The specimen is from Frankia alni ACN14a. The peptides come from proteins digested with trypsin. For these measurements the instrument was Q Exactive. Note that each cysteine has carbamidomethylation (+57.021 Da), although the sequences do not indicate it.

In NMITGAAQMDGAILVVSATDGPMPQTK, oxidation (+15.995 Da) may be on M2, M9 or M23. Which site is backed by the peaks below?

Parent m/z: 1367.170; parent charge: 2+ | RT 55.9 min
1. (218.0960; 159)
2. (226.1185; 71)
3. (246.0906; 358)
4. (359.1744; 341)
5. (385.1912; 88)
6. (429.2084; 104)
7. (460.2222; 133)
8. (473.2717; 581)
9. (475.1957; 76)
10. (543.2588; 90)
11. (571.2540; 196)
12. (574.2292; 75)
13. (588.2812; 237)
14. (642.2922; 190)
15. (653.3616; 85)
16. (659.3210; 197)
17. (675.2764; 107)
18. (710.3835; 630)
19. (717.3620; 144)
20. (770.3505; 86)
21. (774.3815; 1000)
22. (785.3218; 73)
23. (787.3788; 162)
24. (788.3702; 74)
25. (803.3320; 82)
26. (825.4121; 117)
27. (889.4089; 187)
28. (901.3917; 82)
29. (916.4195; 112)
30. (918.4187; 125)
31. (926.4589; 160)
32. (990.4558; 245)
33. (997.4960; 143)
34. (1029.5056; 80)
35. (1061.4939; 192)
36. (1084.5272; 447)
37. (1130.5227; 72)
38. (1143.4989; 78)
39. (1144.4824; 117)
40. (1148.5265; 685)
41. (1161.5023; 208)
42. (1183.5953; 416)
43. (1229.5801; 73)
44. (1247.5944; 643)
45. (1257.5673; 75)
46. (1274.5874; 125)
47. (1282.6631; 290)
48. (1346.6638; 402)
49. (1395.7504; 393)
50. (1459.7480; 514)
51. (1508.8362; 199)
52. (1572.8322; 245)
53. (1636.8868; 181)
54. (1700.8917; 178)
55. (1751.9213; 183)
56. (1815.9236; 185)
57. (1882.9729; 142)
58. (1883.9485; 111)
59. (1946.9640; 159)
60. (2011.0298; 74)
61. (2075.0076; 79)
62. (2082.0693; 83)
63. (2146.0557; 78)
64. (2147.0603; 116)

NMITGAAQMDGAILVVSATDGPM[Oxidation]PQTK, with M23 as the site. For y7+ at 774.3815, y11+ at 1148.5265 and y12+ at 1247.5944, M23 gives a match and placement on M9 gives none. Agreement with y7+ at 774.3815, y11+ at 1148.5265 and y12+ at 1247.5944 is found for M23 but not for M2.

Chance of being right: 0.99
What each peak is: 218.0960 -> a2+, 226.1185 -> internal-PQ, 246.0906 -> b2+, 359.1744 -> b3+, 460.2222 -> b4+, 473.2717 -> y4+, 571.2540 -> b6-NH3+, 588.2812 -> b6+, 642.2922 -> b7-NH3+, 653.3616 -> y6-CH4SO+, 659.3210 -> b7+, 710.3835 -> y7-CH4SO+, 717.3620 -> y6+, 770.3505 -> b8-NH3+, 774.3815 -> y7+, 787.3788 -> b8+, 825.4121 -> y8-CH4SO+, 889.4089 -> y8+, 901.3917 -> b9-NH3+, 918.4187 -> b9+, 926.4589 -> y9-CH4SO+, 990.4558 -> y9+, 997.4960 -> y10-CH4SO+, 1029.5056 -> y20-NH3++, 1061.4939 -> y10+, 1084.5272 -> y11-CH4SO+, 1130.5227 -> y11-H2O+, 1143.4989 -> b12-H2O+, 1144.4824 -> b12-NH3+, 1148.5265 -> y11+, 1161.5023 -> b12+, 1183.5953 -> y12-CH4SO+, 1229.5801 -> y12-H2O+, 1247.5944 -> y12+, 1257.5673 -> b13-NH3+, 1274.5874 -> b13+, 1282.6631 -> y13-CH4SO+, 1346.6638 -> y13+, 1395.7504 -> y14-CH4SO+, 1459.7480 -> y14+, 1508.8362 -> y15-CH4SO+, 1572.8322 -> y15+, 1636.8868 -> y17-CH4SO+, 1700.8917 -> y17+, 1751.9213 -> y18-CH4SO+, 1815.9236 -> y18+, 1946.9640 -> y19+, 2011.0298 -> y20-CH4SO+, 2075.0076 -> y20+, 2146.0557 -> y21+, 2147.0603 -> y21+ isotope